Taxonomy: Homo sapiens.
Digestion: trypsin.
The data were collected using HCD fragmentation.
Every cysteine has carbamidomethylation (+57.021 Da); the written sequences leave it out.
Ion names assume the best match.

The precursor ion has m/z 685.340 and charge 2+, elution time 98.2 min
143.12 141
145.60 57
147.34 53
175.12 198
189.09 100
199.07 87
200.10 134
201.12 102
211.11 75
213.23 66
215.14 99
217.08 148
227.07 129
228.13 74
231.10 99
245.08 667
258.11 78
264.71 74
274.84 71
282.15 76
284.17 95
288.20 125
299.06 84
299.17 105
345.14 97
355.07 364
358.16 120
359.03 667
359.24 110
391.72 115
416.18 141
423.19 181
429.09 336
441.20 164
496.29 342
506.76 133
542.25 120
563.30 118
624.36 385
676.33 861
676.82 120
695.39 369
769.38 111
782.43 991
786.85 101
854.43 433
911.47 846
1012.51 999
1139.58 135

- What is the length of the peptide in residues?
  12 residues.

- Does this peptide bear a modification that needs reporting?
  Yes, it has deamidation on Q5.

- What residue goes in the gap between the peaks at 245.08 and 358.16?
  Measured gap 113.08 versus residue mass 113.08: a match to leucine or isoleucine (L/I).

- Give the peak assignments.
  175.12,y1+ +R
288.20,y2+ +L
359.24,y3+ +A
496.29,y4+ +H
624.36,y5+ +Q
695.39,y6+ +A
782.43,y7+ +S
391.72,y7++
911.47,y8+ +Q[Deamidated]
1012.51,y9+ +T
506.76,y9++
563.30,y10++ +I
245.08,b2+ +ED
358.16,b3+ +I
227.07,b2-H2O+
441.20,b4-H2O+
217.08,a2+
676.33,p-H2O++
676.82,p-NH3++
200.10,int(AQ)
215.14,int(IT)
416.18,int(Q[Deamidated]SAQ)

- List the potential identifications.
  EDITQ[Deamidated]SAQHALR
Confidence: 99%
Competing matches: n/a

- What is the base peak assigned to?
  Assignment for m/z 1012.51: y9+, i.e. the last 9 residues (TQSAQHALR), charge 1+.